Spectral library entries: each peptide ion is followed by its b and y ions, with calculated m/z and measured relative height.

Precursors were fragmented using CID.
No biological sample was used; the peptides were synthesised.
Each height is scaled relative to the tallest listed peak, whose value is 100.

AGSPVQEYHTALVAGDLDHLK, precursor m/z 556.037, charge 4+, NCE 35
171.432 | 4% [y4+++]
199.132 | 6% [y3++]
216.098 | 28% [b3+]
247.469 | 2% [y6+++]
260.197 | 7% [y2+]
266.477 | 26% [y7+++]
290.156 | 1% [y8+++]
313.151 | 21% [b4+]
313.187 | 21% [y5++]
323.178 | 1% [y9+++]
370.701 | 4% [y6++]
384.552 | 2% [y11+++]
397.256 | 4% [y3+]
399.211 | 21% [y7++]
412.219 | 7% [b5+]
418.235 | 1% [y12+++]
434.730 | 16% [y8++]
463.921 | 13% [y13+++]
484.264 | 8% [y9++]
485.225 | 9% [b9++]
512.283 | 29% [y4+]
518.275 | 100% [y14+++]
540.278 | 21% [b6+]
561.290 | 5% [y15+++]
571.267 | 4% [b11++]
576.325 | 9% [y11++]
603.976 | 64% [y16+++]
625.367 | 8% [y5+]
626.848 | 12% [y12++]
627.809 | 17% [b12++]
636.999 | 62% [y17+++]
654.650 | 12% [b19+++]
677.344 | 15% [b13++]
692.345 | 19% [b20+++]
695.378 | 14% [y13++]
712.862 | 12% [b14++]
717.367 | 96% [y20+++]
740.394 | 15% [y6+]
741.373 | 15% [b15++]
776.910 | 6% [y14++]
797.415 | 28% [y7+]
832.384 | 2% [b8+]
841.431 | 7% [y15++]
855.428 | 1% [b17++]
868.452 | 13% [y8+]
905.460 | 14% [y16++]
954.994 | 2% [y17++]
967.521 | 3% [y9+]
981.471 | 1% [b19++]
1003.521 | 1% [y18++]
1047.037 | 1% [y19++]
1070.490 | 1% [b10+]
1080.605 | 1% [y10+]
1151.642 | 1% [y11+]
1254.611 | 1% [b12+]

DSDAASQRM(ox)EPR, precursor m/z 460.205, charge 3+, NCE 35
175.119 | 9% [y1+]
201.111 | 2% [y3++]
203.066 | 9% [b2+]
272.172 | 12% [y2+]
318.093 | 10% [b3+]
352.679 | 5% [y5++]
389.130 | 10% [b4+]
401.214 | 1% [y3+]
416.183 | 2% [b8++]
416.708 | 8% [y6++]
460.167 | 1% [b5+]
460.224 | 1% [y7++]
489.701 | 2% [b9++]
495.743 | 68% [y8++]
531.261 | 65% [y9++]
547.199 | 4% [b6+]
548.250 | 3% [y4+]
554.222 | 3% [b10++]
588.775 | 100% [y10++]
602.749 | 5% [b11++]
632.291 | 4% [y11++]
675.258 | 1% [b7+]
704.351 | 1% [y5+]
832.409 | 1% [y6+]

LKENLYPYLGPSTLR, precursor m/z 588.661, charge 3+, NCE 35
175.119 | 1% [y1+]
186.118 | 1% [b3++]
195.129 | 1% [y3++]
238.645 | 1% [y4++]
242.186 | 1% [b2+]
243.140 | 1% [b4++]
287.171 | 28% [y5++]
288.203 | 3% [y2+]
315.682 | 19% [y6++]
371.229 | 1% [b3+]
372.224 | 20% [y7++]
381.213 | 4% [b6++]
389.251 | 4% [y3+]
429.740 | 6% [b7++]
453.756 | 1% [y8++]
476.283 | 10% [y4+]
485.272 | 12% [b4+]
502.282 | 53% [y9++]
511.271 | 20% [b8++]
567.813 | 34% [b9++]
573.336 | 66% [y5+]
596.324 | 10% [b10++]
598.356 | 9% [b5+]
630.357 | 100% [y6+]
640.356 | 1% [y11++]
644.850 | 1% [b11++]
688.366 | 2% [b12++]
697.377 | 1% [y12++]
738.890 | 1% [b13++]
743.441 | 25% [y7+]
761.419 | 35% [b6+]
795.432 | 2% [b14++]
825.946 | 1% [y14++]
858.472 | 1% [b7+]
906.504 | 4% [y8+]
1003.557 | 9% [y9+]
1021.535 | 14% [b8+]
1134.619 | 10% [b9+]
1166.620 | 1% [y10+]
1191.641 | 7% [b10+]
1393.747 | 1% [y12+]